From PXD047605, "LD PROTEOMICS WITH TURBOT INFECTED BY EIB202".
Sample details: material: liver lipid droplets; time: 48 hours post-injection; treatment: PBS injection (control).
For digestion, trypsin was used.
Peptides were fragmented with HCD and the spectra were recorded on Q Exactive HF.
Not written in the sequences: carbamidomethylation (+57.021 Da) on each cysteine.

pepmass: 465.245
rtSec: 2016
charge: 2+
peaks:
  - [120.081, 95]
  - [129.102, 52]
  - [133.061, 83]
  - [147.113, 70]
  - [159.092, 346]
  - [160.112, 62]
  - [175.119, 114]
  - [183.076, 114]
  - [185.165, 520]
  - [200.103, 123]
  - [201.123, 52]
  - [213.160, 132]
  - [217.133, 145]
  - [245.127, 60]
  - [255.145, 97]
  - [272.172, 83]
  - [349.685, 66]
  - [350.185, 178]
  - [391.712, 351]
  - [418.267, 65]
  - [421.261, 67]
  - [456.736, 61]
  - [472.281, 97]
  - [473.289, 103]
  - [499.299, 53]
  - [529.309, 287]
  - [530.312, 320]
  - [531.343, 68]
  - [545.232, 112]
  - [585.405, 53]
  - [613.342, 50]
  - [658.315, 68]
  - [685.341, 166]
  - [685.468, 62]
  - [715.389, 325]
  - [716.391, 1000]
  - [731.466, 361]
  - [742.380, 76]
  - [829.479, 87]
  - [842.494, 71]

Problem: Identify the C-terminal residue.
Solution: R (arginine).

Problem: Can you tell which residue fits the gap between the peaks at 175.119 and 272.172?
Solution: A difference of 97.053 is observed; it matches proline (P), residue mass 97.053.

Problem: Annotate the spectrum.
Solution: 175.119 y1+; 272.172 y2+; 499.299 y5+; 391.712 y8++; 245.127 b2+; 658.315 b7+; 255.145 y2-NH3+; 217.133 a2+; 456.736 precursor-NH3++; 120.081 imm F

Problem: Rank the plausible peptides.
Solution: FPGEAVGPR
Chance of being right: 99%

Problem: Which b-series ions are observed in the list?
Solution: b2 and b7.

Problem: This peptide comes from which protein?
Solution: Putative GRB2-associated-binding protein 1-like (SMAX5B_004420, A0A2U9B067), residues 735 to 743; it is shared, with other genes numbering 1.

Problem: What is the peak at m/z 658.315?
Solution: The peak at m/z 658.315 belongs to b7+, i.e. the first 7 residues (FPGEAVG), charge 1+.